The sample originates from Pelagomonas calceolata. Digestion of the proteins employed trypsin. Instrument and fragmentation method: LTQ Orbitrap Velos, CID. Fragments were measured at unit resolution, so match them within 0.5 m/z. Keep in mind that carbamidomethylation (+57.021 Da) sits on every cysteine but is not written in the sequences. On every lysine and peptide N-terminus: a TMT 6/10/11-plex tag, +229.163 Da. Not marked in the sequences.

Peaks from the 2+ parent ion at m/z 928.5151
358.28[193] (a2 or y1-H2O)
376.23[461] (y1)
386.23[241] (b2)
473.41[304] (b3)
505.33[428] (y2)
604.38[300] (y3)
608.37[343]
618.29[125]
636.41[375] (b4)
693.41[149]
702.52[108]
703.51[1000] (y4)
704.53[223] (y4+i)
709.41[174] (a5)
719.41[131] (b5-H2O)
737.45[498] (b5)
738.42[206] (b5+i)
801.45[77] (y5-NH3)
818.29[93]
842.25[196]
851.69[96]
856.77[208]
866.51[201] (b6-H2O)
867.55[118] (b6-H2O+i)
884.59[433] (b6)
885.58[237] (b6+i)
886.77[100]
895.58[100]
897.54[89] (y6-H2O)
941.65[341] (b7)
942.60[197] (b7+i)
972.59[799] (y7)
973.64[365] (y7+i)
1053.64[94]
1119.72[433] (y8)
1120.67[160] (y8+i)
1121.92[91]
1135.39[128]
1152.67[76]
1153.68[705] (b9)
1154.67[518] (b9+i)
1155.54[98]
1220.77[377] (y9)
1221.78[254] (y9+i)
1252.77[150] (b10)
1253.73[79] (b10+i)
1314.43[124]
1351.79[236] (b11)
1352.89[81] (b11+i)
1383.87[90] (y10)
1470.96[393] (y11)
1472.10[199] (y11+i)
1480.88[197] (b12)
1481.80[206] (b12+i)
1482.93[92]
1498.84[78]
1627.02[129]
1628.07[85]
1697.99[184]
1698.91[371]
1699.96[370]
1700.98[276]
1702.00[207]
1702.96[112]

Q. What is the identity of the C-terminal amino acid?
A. It is lysine (K).

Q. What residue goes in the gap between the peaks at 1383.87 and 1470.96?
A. A difference of 87.09 is observed; it matches serine (S), residue mass 87.03.

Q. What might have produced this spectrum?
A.
#1 GVSYTFGPDVVEK (99%)

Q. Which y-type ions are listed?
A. y1, y2, y3, y4, y7, y8, y9, y10 and y11.

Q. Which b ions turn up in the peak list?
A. b2, b3, b4, b5, b6, b7, b9, b10, b11 and b12.

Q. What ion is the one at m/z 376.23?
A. The ion y1 gives the peak at m/z 376.23; it corresponds to the last residue (K), charge 1+.

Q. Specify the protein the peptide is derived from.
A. Serine/threonine-protein phosphatase (PECAL_4P16630, A0A8J2STF0), residues 239 to 251; it is shared, with other genes numbering 1.